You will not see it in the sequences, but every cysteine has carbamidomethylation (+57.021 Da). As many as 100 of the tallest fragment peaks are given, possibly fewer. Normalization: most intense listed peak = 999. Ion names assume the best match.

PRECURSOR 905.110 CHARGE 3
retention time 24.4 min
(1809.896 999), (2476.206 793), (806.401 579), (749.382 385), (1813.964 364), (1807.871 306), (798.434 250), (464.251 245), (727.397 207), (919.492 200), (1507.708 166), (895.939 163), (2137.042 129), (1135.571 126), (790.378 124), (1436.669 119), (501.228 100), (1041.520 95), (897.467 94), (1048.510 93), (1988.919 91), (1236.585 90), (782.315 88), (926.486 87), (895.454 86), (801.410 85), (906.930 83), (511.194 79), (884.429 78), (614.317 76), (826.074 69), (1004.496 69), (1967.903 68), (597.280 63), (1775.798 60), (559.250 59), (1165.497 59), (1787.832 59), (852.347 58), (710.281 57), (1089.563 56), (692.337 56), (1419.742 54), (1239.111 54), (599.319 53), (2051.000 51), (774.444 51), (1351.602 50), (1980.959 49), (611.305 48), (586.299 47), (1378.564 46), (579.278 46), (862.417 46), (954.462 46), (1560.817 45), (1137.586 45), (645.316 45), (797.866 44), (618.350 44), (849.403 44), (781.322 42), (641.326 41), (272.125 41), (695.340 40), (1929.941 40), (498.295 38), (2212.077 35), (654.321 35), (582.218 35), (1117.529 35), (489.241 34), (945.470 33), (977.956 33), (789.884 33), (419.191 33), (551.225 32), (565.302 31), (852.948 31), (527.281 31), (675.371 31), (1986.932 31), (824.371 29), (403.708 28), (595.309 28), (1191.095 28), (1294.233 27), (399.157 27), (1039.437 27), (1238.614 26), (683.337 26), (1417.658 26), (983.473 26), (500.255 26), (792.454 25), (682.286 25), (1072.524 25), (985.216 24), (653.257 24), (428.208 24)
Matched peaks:
272.125,AEA internal
403.708,y8^2
419.191,TPYG internal
464.251,y4
501.228,b5
565.302,y5
597.280,b6-17
614.317,b6
695.340,y14-17^2
727.397,b7
749.382,y7
798.434,b8
806.401,y8
919.492,y9
926.486,b9
1048.510,y10
1072.524,b10-17
1089.563,b10
1135.571,y11
1236.585,b11
1436.669,b13
1507.708,b14
1787.832,y17
1986.932,y19
Peptide: VTNGELLAQYM[+15.9949]AEAASELGPSTPYGK
Estimated probability: 99%
Molecular formula: C118H185N29O42S | Calculated mass: 2712.2953 Da | Matched intensity: 34% | Bonds covered: 16 of 25 | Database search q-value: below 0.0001 | From protein: Endophilin-B2 (Sh3glb2, Q8R3V5) | Taxon: Mus musculus | Precursor neutral mass: 2712.308 Da | Order not shown by the fragments: V1-E5, A12-E13, P20-S21, P23-K26

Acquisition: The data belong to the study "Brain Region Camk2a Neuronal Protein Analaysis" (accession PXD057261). Sample origin: Mus musculus. Recorded for this sample: extract: BONCAT-labelled protein enrichment (DBCO beads). The enzyme used for digestion was trypsin. For these measurements the instrument was timsTOF Pro.